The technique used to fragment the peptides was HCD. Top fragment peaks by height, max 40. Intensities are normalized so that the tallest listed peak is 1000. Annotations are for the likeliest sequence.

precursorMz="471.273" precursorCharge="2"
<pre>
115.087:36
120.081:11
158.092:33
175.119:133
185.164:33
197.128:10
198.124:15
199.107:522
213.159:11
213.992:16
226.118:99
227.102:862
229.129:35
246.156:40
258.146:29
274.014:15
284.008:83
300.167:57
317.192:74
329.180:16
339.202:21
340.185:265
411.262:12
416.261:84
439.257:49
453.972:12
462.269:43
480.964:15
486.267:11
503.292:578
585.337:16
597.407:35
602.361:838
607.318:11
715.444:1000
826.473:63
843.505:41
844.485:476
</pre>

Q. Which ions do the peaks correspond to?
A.
mz,ion
175.12,y1 +R
246.16,y2 +A
317.19,y3 +A
416.26,y4 +V
503.29,y5 +S
602.36,y6 +V
715.44,y7 +I
844.49,y8 +Q[Deamidated]
227.10,b2 +PQ[Deamidated]
340.19,b3 +I
439.26,b4 +V
158.09,y1-17
229.13,y2-17
300.17,y3-17
486.27,y5-17
585.34,y6-17
826.47,y8-18
199.11,a2
411.26,a4
462.27,parent-18^2
185.16,int IV-28
213.16,int IV
258.15,int SVA
329.18,int SVAA

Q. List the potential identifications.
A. PQ[Deamidated]IVSVAAR - very strong, 99%

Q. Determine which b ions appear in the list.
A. b2, b3 and b4.

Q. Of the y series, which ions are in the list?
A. y1, y2, y3, y4, y5, y6, y7 and y8.